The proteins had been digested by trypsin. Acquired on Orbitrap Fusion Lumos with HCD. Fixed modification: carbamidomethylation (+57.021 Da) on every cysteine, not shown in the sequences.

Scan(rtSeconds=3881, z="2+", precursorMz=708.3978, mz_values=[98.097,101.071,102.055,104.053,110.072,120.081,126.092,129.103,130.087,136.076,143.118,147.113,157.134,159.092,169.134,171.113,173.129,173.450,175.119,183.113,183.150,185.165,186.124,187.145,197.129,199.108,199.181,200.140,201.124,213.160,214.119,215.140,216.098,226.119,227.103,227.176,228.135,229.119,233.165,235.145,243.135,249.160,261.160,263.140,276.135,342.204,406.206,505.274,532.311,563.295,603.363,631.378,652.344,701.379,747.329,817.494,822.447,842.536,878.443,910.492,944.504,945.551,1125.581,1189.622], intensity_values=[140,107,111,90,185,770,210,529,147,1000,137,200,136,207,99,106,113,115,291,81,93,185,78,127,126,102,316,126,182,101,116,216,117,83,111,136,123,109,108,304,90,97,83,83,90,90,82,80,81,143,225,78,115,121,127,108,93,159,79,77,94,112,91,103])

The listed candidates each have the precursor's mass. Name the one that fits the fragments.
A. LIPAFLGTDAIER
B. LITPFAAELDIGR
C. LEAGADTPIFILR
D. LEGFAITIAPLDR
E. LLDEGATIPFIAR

LLDEGATIPFIAR, candidate E. The b and y ion matches total 3 for A, 3 for B, 2 for C, 2 for D and 8 for E.

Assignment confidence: 0.99
Marked peaks: imm. E 102.055, imm. F 120.081, y1 175.119, a2 199.181, b2 227.176, b3 342.204, y5 603.363, y7 817.494, b9 910.492, y9 945.551, y11 1189.622